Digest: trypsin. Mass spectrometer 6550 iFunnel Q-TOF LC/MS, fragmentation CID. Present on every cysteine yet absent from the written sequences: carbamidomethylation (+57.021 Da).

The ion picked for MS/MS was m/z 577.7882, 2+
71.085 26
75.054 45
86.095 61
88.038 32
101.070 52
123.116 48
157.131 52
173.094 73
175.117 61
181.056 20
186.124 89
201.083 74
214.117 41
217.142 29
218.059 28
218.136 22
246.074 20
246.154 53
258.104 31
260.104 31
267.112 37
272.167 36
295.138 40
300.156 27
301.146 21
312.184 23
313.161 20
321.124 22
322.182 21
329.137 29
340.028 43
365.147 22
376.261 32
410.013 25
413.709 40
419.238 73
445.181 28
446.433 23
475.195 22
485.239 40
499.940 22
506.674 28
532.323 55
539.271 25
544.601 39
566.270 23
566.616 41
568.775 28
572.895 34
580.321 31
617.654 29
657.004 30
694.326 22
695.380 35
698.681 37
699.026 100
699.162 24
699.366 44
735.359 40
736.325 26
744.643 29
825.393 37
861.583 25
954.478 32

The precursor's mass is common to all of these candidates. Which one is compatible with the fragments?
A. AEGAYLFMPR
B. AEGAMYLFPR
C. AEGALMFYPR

(B)

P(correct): 99%
Marked peaks: 175.117 -> y1 | 272.167 -> y2 | 419.238 -> y3 | 532.323 -> y4 | 695.380 -> y5 | 413.709 -> y6²⁺ | 954.478 -> y8 | 201.083 -> b2 | 258.104 -> b3 | 329.137 -> b4 | 736.325 -> b7 | 173.094 -> a2 | 301.146 -> a4 | 568.775 -> parent-H2O²⁺ | 260.104 -> internal-GAM | 86.095 -> immonium L/I